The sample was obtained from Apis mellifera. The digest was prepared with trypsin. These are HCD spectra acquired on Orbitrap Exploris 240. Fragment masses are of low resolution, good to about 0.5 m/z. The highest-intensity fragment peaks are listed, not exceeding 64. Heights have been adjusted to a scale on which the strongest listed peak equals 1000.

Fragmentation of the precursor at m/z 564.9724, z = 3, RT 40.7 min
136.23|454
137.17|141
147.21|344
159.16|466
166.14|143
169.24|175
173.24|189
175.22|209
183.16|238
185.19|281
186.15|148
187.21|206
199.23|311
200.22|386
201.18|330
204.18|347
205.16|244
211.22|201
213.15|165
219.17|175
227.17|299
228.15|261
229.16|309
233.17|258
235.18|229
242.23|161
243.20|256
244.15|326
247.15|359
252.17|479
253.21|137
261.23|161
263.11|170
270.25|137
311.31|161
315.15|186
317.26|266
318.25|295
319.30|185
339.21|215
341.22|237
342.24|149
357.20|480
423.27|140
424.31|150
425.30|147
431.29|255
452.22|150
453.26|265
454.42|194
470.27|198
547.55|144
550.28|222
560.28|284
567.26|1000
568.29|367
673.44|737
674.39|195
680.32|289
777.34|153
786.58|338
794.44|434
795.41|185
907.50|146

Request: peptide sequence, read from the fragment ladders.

The 3+ precursor at m/z 564.9724 corresponds to a neutral mass of 1691.895 Da.

y ions, from the C-terminus, starting at water plus a proton (19.018):
y1 147.21: +128.19 = K/Q
y2 204.18: +56.97 = G
y3 317.26: +113.08 = L/I
y4 431.29: +114.03 = N
y5 560.28: +128.99 = E
y6 673.44: +113.16 = L/I
y7 786.58: +113.14 = L/I
Last y ion to MH+: 906.32 = unidentified residues

b ions in order from the N-terminus, measured from a proton (1.007):
b2 252.17: +251.16 = possibly H + N (order not shown)
b3 339.21: +87.04 = S
b4 453.26: +114.05 = N
b5 567.26: +114.00 = N
b6 680.32: +113.06 = L/I
b7 794.44: +114.12 = N
b8 907.50: +113.06 = L/I

These steps get as far as [251.16]SNNLNLLLENLG(K/Q), leaving the gaps open. I and L are not distinguished.

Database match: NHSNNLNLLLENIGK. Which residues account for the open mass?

Gap 251.16 -> NH (251.102)
The whole peptide comes to 1691.895 Da, against 1691.895 measured.

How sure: almost certain, 99%
Explained peaks:
m/z 567.26: b5
m/z 673.44: y6
m/z 252.17: b2
m/z 159.16: y3++
m/z 794.44: b7
m/z 568.29: b5 iso1
m/z 204.18: y2
m/z 147.21: y1
m/z 786.58: y7
m/z 227.17: b4++
m/z 680.32: b6
m/z 560.28: y5
m/z 317.26: y3
m/z 453.26: b4
m/z 431.29: y4
m/z 235.18: b2-NH3
m/z 550.28: b5-NH3
m/z 339.21: b3
m/z 674.39: y6 iso1
m/z 795.41: b7 iso1
m/z 907.50: b8